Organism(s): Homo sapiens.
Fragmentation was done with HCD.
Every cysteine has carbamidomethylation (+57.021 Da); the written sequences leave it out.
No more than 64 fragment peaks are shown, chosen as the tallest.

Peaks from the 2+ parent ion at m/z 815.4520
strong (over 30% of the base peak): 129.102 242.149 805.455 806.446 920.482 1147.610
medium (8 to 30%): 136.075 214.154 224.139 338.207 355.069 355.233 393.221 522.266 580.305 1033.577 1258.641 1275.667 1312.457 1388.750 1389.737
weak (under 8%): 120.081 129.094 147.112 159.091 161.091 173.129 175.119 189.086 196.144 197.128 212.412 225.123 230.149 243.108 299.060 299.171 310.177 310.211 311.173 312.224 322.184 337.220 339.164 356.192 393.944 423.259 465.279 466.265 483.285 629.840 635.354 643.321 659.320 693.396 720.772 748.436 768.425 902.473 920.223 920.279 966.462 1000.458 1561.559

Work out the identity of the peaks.
120.081 [imm(F)], 175.119 [y1], 214.154 [a2], 224.139 [b2-H2O], 225.123 [b2-NH3], 242.149 [b2], 243.108 [int. QN], 322.184 [y2], 337.220 [b3-H2O], 338.207 [b3-NH3], 355.233 [b3], 356.192 [int. LQN], 393.221 [y3], 465.279 [b4-H2O], 466.265 [b4-NH3], 522.266 [y4], 580.305 [b5-NH3], 635.354 [y5], 693.396 [b6-NH3], 748.436 [y6], 805.455 [y7], 806.446 [precursor-H2O 2+], 902.473 [y8-H2O], 920.482 [y8], 1147.610 [y10], 1258.641 [y11-NH3], 1275.667 [y11], 1388.750 [y12]

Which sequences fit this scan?
QLLQNIN[+0.9840]GIIEAFR [very strong, 99%]

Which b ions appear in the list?
b2 and b3.

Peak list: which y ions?
y1, y2, y3, y4, y5, y6, y7, y8, y10, y11 and y12.